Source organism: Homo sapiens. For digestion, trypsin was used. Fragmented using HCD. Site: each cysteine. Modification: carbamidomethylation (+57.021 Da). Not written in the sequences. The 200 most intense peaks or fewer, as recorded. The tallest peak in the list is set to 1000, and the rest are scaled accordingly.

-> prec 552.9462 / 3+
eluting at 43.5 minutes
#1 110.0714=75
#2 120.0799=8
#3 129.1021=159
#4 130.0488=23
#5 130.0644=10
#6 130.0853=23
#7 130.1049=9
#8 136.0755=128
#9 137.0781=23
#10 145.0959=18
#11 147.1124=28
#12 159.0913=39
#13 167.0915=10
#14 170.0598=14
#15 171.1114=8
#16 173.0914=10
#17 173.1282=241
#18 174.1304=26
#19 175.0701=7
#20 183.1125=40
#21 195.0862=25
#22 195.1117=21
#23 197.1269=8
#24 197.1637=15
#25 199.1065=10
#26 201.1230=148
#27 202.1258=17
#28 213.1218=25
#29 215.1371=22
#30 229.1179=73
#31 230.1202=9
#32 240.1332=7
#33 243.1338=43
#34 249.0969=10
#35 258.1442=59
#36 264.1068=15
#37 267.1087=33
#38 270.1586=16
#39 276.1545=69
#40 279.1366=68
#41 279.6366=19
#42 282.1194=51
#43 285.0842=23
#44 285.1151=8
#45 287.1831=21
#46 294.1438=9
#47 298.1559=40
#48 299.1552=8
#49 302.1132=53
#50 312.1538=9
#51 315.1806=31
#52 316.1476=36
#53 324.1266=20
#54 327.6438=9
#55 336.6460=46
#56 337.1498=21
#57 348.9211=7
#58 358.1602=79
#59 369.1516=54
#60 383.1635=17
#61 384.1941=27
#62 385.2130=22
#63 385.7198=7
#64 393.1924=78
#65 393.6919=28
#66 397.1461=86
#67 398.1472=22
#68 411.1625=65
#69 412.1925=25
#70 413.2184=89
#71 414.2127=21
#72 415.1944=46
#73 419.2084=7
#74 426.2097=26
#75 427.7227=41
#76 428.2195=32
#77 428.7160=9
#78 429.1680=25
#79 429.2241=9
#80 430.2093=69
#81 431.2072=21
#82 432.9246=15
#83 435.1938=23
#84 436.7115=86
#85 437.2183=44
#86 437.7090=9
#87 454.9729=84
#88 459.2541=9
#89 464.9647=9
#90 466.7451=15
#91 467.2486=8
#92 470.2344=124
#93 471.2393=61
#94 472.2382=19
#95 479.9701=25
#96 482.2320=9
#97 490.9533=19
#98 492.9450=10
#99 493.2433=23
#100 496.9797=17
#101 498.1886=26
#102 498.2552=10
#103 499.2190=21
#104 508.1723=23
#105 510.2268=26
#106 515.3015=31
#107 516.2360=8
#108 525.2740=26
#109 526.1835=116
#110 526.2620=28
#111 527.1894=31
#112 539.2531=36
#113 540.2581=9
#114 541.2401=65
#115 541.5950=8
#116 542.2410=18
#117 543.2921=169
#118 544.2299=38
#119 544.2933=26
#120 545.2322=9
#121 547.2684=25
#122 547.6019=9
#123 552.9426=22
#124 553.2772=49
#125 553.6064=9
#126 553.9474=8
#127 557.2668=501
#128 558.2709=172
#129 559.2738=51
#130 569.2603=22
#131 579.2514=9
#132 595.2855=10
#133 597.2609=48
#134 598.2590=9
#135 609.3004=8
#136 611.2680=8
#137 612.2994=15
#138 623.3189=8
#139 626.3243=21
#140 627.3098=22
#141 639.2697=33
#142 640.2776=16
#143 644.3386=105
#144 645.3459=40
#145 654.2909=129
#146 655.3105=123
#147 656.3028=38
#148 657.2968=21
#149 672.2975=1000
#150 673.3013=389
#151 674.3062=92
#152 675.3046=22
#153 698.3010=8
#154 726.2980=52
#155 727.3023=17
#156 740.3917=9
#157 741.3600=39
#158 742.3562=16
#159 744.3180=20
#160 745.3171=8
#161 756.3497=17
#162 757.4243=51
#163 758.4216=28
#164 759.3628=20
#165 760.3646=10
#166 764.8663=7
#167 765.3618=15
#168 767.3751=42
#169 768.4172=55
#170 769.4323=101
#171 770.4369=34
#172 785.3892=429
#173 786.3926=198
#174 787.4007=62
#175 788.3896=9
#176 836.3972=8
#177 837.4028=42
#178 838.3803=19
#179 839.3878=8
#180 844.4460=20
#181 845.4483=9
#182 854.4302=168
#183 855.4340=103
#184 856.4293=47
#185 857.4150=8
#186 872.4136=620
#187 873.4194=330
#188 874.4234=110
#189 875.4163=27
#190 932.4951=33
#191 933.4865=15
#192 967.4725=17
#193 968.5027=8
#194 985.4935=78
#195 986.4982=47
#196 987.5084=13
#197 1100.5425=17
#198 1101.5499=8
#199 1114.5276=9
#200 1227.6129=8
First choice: KWDLEISLDSGHEK [leaning] or KWN[+0.9840]LEISLDSGHEK [doubtful]
More than one peptide fits the precursor and some of the fragments.
Neutral mass: 1655.817 Da
Matched peaks for the first candidate:
110.0714  imm. H
129.1021  y1-18
130.0853  y1-17
147.1124  y1
159.0913  imm. W
167.0915  int(GH-28)
173.1282  int(IS-28)
174.1304  int(IS-28) iso1
183.1125  int(IS-18)
195.0862  int(GH)
201.1230  int(IS)
202.1258  int(IS) iso1
215.1371  int(LE-28)
229.1179  int(DL)
230.1202  int(DL) iso1
243.1338  int(LE)
249.0969  int(HE-18)
258.1442  y2-18
264.1068  int(SGH-18)
267.1087  int(HE)
276.1545  y2
279.1366  y5^2
279.6366  y5^2 iso1
282.1194  int(SGH)
287.1831  a2
298.1559  b2-17
302.1132  int(WD)
315.1806  b2
316.1476  int(SLD)
327.6438  y6-18^2
336.6460  y6^2
337.1498  y6^2 iso1
358.1602  int(DLE)
384.1941  y7-18^2
393.1924  y7^2
393.6919  y7^2 iso1
397.1461  int(DSGH)
398.1472  int(DSGH) iso1
411.1625  int(SGHE)
412.1925  b3-18
413.2184  y3
415.1944  int(WDL)
427.7227  b7-18^2
430.2093  b3
436.7115  y8^2
470.2344  y4
471.2393  y4 iso1
472.2382  y4 iso2
493.2433  y9^2
525.2740  b4-18
526.2620  b4-17
539.2531  y5-18
540.2581  y5-18 iso1
543.2921  b4
544.2933  b4 iso1
547.2684  p-17^3
547.6019  p-17^3 iso1
552.9426  p^3
557.2668  y5
558.2709  y5 iso1
559.2738  y5 iso2
654.2909  y6-18
655.3105  b5-17
672.2975  y6
673.3013  y6 iso1
674.3062  y6 iso2
675.3046  y6 iso3
756.3497  y13-17^2
764.8663  y13^2
767.3751  y7-18
785.3892  y7
786.3926  y7 iso1
787.4007  y7 iso2
854.4302  b7-18
855.4340  b7-18 iso1
872.4136  y8
873.4194  y8 iso1
874.4234  y8 iso2
967.4725  y9-18
968.5027  b8-17
985.4935  y9
986.4982  y9 iso1
987.5084  y9 iso2
1100.5425  b9
1101.5499  b9 iso1
1114.5276  y10
1227.6129  y11